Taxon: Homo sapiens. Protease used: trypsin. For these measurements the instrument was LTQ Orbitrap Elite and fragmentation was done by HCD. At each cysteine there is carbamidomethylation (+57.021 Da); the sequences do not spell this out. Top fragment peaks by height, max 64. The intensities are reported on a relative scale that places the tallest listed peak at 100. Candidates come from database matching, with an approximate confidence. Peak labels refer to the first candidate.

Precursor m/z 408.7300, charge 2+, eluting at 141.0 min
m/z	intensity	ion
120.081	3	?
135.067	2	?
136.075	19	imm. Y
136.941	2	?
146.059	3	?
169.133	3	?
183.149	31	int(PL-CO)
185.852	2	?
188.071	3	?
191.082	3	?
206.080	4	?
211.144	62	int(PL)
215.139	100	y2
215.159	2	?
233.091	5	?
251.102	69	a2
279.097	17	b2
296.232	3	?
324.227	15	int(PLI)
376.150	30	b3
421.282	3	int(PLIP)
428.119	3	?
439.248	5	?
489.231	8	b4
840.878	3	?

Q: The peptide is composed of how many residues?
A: 7 residues.

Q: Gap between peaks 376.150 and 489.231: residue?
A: The gap comes to 113.081. The residue that fits is leucine or isoleucine (L/I), residue mass 113.084.

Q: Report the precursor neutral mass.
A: Applying (m/z − 1.00728) × 2 yields 815.445 Da.

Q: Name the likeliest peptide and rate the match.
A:
#1 DYPLIPV [0.95]

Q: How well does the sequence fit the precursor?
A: The mass error is +3.1 ppm, as the calculated m/z is 408.7287.

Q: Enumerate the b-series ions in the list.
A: b2, b3 and b4.

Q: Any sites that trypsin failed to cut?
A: Missed sites: 0.

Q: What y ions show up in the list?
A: y2.